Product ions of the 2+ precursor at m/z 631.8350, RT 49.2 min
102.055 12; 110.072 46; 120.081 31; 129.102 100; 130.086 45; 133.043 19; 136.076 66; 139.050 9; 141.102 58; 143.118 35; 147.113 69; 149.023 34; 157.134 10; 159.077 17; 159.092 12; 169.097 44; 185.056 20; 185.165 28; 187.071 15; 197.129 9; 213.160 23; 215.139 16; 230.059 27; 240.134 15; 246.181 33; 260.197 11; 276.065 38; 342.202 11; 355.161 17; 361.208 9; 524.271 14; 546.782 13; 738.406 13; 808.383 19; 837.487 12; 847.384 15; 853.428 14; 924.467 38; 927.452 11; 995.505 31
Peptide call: GIPAADTLYDVK, confident
Mods: none
Elemental formula: C57H91N13O19
Precursor mass error: +0.0 ppm
Explained intensity: 48%
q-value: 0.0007
Stretches of unproven order: G1-I2, T7-L8
Fragment ions: [(129.102, "y1-18"), (130.086, "y1-17"), (136.076, "imm. Y"), (143.118, "a2"), (147.113, "y1"), (240.134, "internal PAA"), (246.181, "y2"), (355.161, "internal PAAD"), (361.208, "y3"), (524.271, "y4"), (546.782, "y10^2"), (738.406, "y6"), (853.428, "y7"), (924.467, "y8"), (995.505, "y9")]

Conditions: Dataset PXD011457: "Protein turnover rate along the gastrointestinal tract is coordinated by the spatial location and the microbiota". The sample originates from Mus musculus. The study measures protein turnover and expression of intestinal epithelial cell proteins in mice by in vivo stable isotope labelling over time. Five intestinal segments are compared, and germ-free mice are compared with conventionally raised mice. Conditions of this sample: fraction: SAX fraction pH 3. Proteins were cut into peptides with trypsin. The fragmentation method was HCD.